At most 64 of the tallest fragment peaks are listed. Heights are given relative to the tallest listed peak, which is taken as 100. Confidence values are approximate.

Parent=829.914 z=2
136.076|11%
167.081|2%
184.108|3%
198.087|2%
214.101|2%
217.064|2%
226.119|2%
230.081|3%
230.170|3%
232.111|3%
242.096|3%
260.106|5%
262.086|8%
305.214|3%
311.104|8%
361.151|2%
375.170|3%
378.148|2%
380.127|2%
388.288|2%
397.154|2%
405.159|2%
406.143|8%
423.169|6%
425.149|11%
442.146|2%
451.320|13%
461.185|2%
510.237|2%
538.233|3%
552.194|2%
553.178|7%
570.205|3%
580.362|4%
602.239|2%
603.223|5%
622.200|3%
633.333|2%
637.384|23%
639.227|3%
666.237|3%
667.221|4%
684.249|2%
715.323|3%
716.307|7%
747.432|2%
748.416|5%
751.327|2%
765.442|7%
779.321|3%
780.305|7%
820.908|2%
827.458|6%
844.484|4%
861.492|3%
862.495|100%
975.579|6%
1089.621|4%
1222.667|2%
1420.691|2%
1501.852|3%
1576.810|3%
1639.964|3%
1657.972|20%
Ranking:
1. QMYM[Oxidation]NLPQGEK[TMTpro]: 0.99
Elemental formula: C65[13C]7H116N16[15N]2O22S2 | Calculated mass: 1657.8129 Da | Bond coverage: 9 of 10 | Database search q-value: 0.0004 | Precursor neutral mass: 1657.813 Da | Residues whose order the peaks leave open: Q1-M2
Marked peaks:
  136.076 immonium Y
  226.119 int PQ
  232.111 a2
  242.096 b2-18
  260.106 b2
  262.086 int M[Oxidation]N
  305.214 tag ion
  311.104 int YM[Oxidation]
  375.170 int M[Oxidation]NL
  405.159 b3-18
  406.143 b3-17
  423.169 b3
  425.149 int YM[Oxidation]N
  442.146 int MYM[Oxidation]
  451.320 y1
  538.233 int YM[Oxidation]NL
  552.194 b4-18
  553.178 b4-17
  570.205 b4
  580.362 y2
  637.384 y3
  666.237 b5-18
  667.221 b5-17
  684.249 b5
  747.432 y4-18
  748.416 y4-17
  765.442 y4
  779.321 b6-18
  780.305 b6-17
  820.908 parent-18^2+
  844.484 y5-18
  862.495 y5
  975.579 y6
  1089.621 y7

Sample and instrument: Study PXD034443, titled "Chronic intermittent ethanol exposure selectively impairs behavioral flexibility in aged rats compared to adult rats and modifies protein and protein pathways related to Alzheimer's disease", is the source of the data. Sample: Rattus norvegicus. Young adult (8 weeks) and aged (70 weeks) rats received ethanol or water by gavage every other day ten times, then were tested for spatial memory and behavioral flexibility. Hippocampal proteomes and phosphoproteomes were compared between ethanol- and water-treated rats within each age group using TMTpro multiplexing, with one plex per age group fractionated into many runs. Recorded for this sample: material: hippocampus; time: young adult (8 weeks old at start); tmt mix: ethanol gavage and water gavage rats; fraction: 15. The peptides come from proteins digested with trypsin. The instrument was Q Exactive HF.